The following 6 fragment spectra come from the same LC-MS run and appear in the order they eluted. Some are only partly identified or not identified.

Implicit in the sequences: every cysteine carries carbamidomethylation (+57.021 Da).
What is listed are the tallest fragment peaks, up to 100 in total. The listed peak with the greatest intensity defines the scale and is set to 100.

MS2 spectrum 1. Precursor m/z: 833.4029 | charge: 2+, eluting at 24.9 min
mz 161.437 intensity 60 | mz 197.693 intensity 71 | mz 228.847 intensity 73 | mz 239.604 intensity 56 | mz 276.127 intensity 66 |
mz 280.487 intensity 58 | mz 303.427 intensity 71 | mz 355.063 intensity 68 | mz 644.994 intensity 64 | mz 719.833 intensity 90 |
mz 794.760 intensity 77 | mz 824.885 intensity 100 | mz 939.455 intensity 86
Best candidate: INSFQHTEYNREK, uncertain
Interpreted peaks: 719.83 y11^2; 824.89 prec-17^2; 939.46 y7

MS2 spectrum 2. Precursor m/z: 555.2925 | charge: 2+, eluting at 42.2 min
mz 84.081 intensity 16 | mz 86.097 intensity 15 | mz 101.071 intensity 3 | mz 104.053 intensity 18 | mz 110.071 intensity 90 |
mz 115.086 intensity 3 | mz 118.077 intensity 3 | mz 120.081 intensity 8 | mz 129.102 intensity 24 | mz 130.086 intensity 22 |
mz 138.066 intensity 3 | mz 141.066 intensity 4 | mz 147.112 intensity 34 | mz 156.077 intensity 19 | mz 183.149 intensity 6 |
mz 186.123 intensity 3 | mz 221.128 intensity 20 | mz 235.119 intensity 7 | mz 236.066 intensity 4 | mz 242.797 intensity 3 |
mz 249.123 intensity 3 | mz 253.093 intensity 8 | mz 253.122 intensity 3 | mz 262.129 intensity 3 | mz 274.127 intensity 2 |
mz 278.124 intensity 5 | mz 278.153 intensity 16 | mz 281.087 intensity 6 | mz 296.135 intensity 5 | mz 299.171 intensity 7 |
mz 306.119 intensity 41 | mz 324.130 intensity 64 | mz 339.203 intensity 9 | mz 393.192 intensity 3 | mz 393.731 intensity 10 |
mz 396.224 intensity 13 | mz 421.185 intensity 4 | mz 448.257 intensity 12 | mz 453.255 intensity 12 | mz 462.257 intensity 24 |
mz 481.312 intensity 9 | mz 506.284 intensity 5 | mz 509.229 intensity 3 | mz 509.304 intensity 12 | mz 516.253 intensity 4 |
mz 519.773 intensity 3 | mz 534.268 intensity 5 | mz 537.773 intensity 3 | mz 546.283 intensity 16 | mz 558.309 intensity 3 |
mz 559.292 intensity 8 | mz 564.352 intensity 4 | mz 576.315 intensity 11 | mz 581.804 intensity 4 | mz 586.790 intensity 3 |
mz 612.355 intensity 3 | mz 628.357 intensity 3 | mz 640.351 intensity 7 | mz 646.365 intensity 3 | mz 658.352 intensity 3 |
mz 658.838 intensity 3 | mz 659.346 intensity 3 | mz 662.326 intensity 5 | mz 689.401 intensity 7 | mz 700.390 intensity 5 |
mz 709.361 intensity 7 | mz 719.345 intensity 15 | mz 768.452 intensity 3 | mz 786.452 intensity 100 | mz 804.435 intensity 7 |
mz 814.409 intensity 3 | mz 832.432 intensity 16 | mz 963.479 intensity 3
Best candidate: ADHPIQGLMK, secure
Interpreted peaks: 84.08 immonium K-17; 86.10 immonium L/I; 101.07 immonium Q; 104.05 immonium M; 110.07 immonium H; 129.10 y1-18; 130.09 y1-17; 147.11 y1; 235.12 int(HP); 253.09 int(DH); 278.15 y2; 296.14 a3; 299.17 int(IQG); 306.12 b3-18; 324.13 b3; 339.20 int(PIQ); 393.73 y7^2; 396.22 int(PIQG); 421.19 b4; 448.26 y4; 462.26 y8^2; 509.30 int(PIQGL); 516.25 b5-18; 519.77 y9^2; 534.27 b5; 546.28 prec-18^2; 559.29 y5-17; 576.32 y5; 640.35 int(PIQGLM); 662.33 b6; 689.40 y6; 719.35 b7; 786.45 y7; 804.44 a8; 814.41 b8-18; 832.43 b8; 963.48 b9

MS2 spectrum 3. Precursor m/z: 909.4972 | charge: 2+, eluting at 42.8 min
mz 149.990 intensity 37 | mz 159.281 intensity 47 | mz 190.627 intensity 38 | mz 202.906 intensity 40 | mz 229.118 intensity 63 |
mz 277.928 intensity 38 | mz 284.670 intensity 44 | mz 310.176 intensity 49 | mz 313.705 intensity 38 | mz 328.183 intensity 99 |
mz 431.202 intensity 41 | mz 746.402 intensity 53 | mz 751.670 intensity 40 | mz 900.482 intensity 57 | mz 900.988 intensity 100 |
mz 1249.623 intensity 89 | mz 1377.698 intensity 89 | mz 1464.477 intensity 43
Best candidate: EVVIKDESIKSSVQEK, probable
Interpreted peaks: 229.12 b2; 310.18 b3-18; 328.18 b3; 900.48 b8; 900.99 prec-17^2; 1249.62 y11; 1377.70 y12

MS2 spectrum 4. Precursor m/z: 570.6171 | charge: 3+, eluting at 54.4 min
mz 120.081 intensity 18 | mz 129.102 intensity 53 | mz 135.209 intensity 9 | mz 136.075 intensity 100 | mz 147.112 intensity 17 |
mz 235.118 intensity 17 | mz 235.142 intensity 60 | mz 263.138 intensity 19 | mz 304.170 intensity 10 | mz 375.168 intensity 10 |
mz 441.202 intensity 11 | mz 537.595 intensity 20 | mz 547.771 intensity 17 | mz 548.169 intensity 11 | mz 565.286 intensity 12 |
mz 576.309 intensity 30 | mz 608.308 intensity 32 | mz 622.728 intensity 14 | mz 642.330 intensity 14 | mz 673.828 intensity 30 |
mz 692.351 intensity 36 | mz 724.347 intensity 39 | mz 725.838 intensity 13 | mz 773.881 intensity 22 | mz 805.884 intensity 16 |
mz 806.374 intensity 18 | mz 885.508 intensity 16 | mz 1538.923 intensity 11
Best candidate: VYTMHEIDRLGM(+15.99)TK, probable
Interpreted peaks: 129.10 y1-18; 136.08 immonium Y; 147.11 y1; 235.14 a2; 263.14 b2; 537.60 y13^3; 576.31 y10-64^2; 608.31 y10^2; 673.83 y11^2; 692.35 y12-64^2; 724.35 y12^2; 773.88 y13-64^2; 805.88 y13^2; 885.51 y8-64

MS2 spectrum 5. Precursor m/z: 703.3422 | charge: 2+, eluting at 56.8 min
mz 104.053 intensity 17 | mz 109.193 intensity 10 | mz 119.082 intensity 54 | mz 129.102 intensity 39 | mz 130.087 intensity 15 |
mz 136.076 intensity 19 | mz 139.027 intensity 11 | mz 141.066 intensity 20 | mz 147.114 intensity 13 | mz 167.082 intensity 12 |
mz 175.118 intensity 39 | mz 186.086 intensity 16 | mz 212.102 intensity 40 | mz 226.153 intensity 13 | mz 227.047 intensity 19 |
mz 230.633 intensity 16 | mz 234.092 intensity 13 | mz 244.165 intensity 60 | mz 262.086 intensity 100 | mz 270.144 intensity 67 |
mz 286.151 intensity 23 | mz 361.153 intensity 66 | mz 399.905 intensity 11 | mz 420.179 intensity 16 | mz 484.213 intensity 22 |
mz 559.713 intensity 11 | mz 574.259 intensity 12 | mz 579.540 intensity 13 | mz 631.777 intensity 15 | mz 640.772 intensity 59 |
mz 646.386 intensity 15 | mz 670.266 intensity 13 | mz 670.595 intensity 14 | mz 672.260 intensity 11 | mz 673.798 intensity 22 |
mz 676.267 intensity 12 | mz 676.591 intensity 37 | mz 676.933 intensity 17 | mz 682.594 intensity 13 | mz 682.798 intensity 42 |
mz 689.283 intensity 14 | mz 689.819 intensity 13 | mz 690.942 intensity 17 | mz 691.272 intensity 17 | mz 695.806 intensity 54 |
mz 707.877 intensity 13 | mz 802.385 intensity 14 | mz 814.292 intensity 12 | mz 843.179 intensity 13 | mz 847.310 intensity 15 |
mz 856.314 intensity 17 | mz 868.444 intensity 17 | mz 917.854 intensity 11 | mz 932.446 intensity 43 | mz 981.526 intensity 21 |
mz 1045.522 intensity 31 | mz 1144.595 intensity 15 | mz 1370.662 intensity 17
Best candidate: TCVIGNGM(+15.99)VVDPK, probable
Interpreted peaks: 104.05 immonium M; 129.10 y1-18; 130.09 y1-17; 147.11 y1; 226.15 y2-18; 234.09 a2; 244.17 y2; 262.09 b2; 361.15 b3; 868.44 y9-64; 932.45 y9; 1045.52 y10; 1144.60 y11

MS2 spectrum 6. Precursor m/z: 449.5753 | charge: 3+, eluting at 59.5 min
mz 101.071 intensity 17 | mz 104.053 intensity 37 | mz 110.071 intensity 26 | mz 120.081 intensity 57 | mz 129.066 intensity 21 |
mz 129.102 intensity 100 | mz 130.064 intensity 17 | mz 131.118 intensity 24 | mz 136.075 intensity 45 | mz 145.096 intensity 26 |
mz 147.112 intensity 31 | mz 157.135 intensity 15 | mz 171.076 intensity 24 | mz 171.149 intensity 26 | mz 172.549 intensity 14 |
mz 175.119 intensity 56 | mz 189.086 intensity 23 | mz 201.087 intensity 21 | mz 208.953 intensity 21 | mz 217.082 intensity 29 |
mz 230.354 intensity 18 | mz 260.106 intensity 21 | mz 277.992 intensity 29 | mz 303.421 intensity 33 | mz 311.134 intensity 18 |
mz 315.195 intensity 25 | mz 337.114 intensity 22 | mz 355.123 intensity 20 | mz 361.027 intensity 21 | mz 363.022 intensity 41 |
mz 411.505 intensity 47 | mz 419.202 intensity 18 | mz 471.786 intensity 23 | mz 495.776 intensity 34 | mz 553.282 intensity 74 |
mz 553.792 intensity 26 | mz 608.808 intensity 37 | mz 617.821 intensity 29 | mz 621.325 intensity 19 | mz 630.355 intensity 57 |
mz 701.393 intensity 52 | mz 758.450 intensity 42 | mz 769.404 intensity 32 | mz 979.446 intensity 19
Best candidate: TDGMALKDQLVR, probable
Interpreted peaks: 101.07 immonium Q; 104.05 immonium M; 175.12 y1; 189.09 a2; 217.08 b2; 471.79 y8^2; 630.36 y5; 758.45 y6

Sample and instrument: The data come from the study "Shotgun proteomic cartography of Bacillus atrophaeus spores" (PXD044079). The sample was obtained from Bacillus atrophaeus ATCC 9372. The sample: strain: ATCC 9372; material: spores; extract: SDS-PAGE single band, trypsin digest. Digest: trypsin. Mass spectrometer: Q Exactive HF.